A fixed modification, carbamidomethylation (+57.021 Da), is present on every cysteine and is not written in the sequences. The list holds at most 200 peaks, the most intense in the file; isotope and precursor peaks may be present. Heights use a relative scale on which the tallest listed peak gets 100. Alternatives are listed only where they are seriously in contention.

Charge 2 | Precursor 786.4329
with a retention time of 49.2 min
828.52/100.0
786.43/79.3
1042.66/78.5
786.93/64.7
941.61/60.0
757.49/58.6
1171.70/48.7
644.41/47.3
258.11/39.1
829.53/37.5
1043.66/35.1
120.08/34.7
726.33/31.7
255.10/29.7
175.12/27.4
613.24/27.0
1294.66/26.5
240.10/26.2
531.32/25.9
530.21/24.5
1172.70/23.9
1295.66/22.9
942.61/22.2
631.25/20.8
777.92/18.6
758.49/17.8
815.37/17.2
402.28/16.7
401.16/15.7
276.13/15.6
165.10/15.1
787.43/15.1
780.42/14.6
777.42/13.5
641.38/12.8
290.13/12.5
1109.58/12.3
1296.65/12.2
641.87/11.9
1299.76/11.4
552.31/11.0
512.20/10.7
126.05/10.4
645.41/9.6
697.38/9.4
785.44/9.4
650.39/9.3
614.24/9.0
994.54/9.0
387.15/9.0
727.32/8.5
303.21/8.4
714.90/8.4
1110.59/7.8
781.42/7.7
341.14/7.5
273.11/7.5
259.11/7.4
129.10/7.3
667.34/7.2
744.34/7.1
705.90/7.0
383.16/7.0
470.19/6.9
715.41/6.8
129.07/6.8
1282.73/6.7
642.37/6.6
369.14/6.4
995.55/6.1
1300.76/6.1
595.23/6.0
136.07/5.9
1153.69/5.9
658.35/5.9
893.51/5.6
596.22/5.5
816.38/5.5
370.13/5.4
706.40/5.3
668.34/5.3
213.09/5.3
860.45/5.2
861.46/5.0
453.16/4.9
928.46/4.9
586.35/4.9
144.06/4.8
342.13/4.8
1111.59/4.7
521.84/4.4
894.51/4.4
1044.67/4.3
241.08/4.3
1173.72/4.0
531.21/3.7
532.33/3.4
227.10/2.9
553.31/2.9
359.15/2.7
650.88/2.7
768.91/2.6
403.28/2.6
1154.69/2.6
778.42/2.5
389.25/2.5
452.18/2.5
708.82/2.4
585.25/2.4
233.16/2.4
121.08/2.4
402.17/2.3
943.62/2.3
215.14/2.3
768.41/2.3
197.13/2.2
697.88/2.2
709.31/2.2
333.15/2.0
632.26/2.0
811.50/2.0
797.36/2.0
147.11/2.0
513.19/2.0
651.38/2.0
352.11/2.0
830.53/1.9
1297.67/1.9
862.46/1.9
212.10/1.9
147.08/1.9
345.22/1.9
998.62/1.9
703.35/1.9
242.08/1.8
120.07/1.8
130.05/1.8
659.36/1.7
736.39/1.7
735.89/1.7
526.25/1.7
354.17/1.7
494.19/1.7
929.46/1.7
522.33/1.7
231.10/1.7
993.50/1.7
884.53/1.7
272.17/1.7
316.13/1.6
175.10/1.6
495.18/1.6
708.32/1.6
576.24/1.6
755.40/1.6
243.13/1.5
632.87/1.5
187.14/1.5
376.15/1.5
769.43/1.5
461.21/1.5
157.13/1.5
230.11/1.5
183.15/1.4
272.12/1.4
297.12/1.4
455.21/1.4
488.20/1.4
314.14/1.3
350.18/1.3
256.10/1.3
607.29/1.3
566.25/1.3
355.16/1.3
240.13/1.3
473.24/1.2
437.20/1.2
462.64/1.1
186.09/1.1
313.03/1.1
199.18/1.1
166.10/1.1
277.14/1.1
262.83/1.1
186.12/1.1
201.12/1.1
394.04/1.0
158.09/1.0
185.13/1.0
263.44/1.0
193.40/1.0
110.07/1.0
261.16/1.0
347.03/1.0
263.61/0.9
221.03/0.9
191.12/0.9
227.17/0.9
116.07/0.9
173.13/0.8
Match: [+42.0106]-TEQETLALLEVKR (prob. 0.99)
Elemental formula: C68H118N18O24; Precursor error: -3.4 ppm; Matched intensity: 71%; Backbone bonds with an ion: 12 of 12; Organism: Homo sapiens; Precursor neutral mass: 1570.851 Da
Peak assignments: 828.52: y7 | 786.43: prec^2+ | 1042.66: y9 | 786.93: prec^2+ isotope | 941.61: y8 | 757.49: y6 | 1171.70: y10 | 644.41: y5 | 258.11: internal EQ | 829.53: y7 isotope | 1043.66: y9 isotope | 726.33: b6-H2O | 255.10: b2-H2O | 175.12: y1 | 613.24: b5-H2O | 240.10: internal EQ-H2O | 531.32: y4 | 530.21: b4 | 1172.70: y10 isotope | 942.61: y8 isotope | 631.25: b5 | 777.92: prec-NH3^2+ | 758.49: y6 isotope | 815.37: b7 | 402.28: y3 | 401.16: b3 | 777.42: prec-H2O^2+ | 641.38: y11-H2O^2+ | 1299.76: y11 | 512.20: b4-H2O | 645.41: y5 isotope | 650.39: y11^2+ | 387.15: internal EQE | 303.21: y2 | 714.90: y12^2+ | 341.14: internal QET-H2O | 273.11: b2 | 259.11: internal EQ isotope | 744.34: b6 | 705.90: y12-H2O^2+ | 383.16: b3-H2O | 715.41: y12^2+ isotope | 1282.73: y11-NH3 | 369.14: internal EQE-H2O | 1300.76: y11 isotope | 1153.69: y10-H2O | 816.38: b7 isotope | 706.40: y12-H2O^2+ isotope | 213.09: internal ET-H2O | 928.46: b8 | 586.35: y10^2+ | 144.06: b1 | 521.84: y9^2+ | 1044.67: y9 2nd isotope | 531.21: b4 isotope | 532.33: y4 isotope | 359.15: internal QET | 650.88: y11^2+ isotope | 403.28: y3 isotope | 1154.69: y10-H2O isotope | 778.42: prec-NH3^2+ isotope | 402.17: b3 isotope | 943.62: y8 2nd isotope | 215.14: internal TL | 197.13: internal TL-H2O | 811.50: y7-NH3 | 797.36: b7-H2O | 651.38: y11^2+ 2nd isotope | 830.53: y7 2nd isotope | 929.46: b8 isotope | 522.33: y9^2+ isotope | 231.10: internal ET | 243.13: internal LE | 187.14: internal TL-CO | 157.13: internal LA-CO | 230.11: internal EQ-CO | 488.20: internal EQET | 256.10: b2-H2O isotope | 199.18: internal LL-CO | 158.09: y1-NH3 | 185.13: internal LA | 227.17: internal LL | 116.07: a1

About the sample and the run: Sample source (organism): Homo sapiens. Proteolytic enzyme: trypsin. The experiment used HCD for fragmentation.